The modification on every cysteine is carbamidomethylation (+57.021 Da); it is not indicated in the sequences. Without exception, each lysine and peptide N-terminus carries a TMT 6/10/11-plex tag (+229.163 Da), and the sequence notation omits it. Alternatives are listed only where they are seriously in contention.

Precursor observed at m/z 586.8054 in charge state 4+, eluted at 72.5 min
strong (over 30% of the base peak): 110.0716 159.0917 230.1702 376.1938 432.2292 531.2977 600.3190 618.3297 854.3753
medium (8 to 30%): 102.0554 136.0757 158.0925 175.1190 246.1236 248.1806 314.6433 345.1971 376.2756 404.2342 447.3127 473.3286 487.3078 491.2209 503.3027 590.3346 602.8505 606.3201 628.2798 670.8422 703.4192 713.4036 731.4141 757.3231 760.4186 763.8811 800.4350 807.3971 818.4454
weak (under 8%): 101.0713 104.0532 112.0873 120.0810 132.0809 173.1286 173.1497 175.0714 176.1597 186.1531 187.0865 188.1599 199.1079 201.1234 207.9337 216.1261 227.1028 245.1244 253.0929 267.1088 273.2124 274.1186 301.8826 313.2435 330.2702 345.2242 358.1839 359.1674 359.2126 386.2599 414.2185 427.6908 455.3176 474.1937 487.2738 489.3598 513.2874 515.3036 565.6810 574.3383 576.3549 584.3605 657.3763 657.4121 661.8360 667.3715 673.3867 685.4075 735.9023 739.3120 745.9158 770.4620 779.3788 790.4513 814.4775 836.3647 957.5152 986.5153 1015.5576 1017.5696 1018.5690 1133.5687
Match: N[+0.9840]SVSLSWEKPEHDGGSR
How sure: 0.99
Other candidates: none
PTMs: deamidation on N1 | Theoretical neutral mass: 2343.1861 Da | Explained intensity: 80% | Bonds covered: 14 of 16 | Protein match: Titin (Ttn, A2ASS6) | Position in protein: 23852-23868 | Observed mass: 2343.192 Da | Residues whose order the peaks leave open: G14-S16
Ions assigned: 175.1190 [y1] | 376.1938 [y4] | 491.2209 [y5] | 628.2798 [y6] | 314.6433 [y6²⁺] | 757.3231 [y7] | 854.3753 [y8] | 427.6908 [y8²⁺] | 606.3201 [y9²⁺] | 670.8422 [y10²⁺] | 763.8811 [y11²⁺] | 807.3971 [y12²⁺] | 345.1971 [b1] | 432.2292 [b2] | 531.2977 [b3] | 618.3297 [b4] | 731.4141 [b5] | 818.4454 [b6] | 1133.5687 [b8] | 745.9158 [b9²⁺] | 158.0925 [y1-NH3] | 245.1244 [y2-NH3] | 358.1839 [y4-H2O] | 359.1674 [y4-NH3] | 474.1937 [y5-NH3] | 739.3120 [y7-H2O] | 836.3647 [y8-H2O] | 661.8360 [y10-H2O²⁺] | 414.2185 [b2-H2O] | 513.2874 [b3-H2O] | 600.3190 [b4-H2O] | 713.4036 [b5-H2O] | 800.4350 [b6-H2O] | 986.5153 [b7-H2O] | 404.2342 [a2] | 503.3027 [a3] | 590.3346 [a4] | 703.4192 [a5] | 790.4513 [a6] | 173.1286 [int(SL-CO)] | 199.1079 [int(PE-CO)] | 201.1234 [int(SL)] | 227.1028 [int(PE)] | 246.1236 [int(SW-CO)] | 253.0929 [int(HD)] | 267.1088 [int(EH)] | 274.1186 [int(SW)] | 455.3176 [int(KP)] | 487.3078 [int(EK)] | 584.3605 [int(EKP)] | 673.3867 [int(WEK)] | 760.4186 [int(SWEK)] | 102.0554 [E immonium] | 110.0716 [H immonium] | 112.0873 [R-NH3 immonium] | 159.0917 [W immonium] | 230.1702 [cleaved tag]

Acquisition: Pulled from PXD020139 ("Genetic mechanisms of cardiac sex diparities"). In terms of species, the sample is from Mus musculus. Conditions of this sample: material: heart; mixed conditions: sexes and strains or genotypes in one TMT set; fraction: 3. The digestion used trypsin. Acquisition: HCD on Q Exactive HF.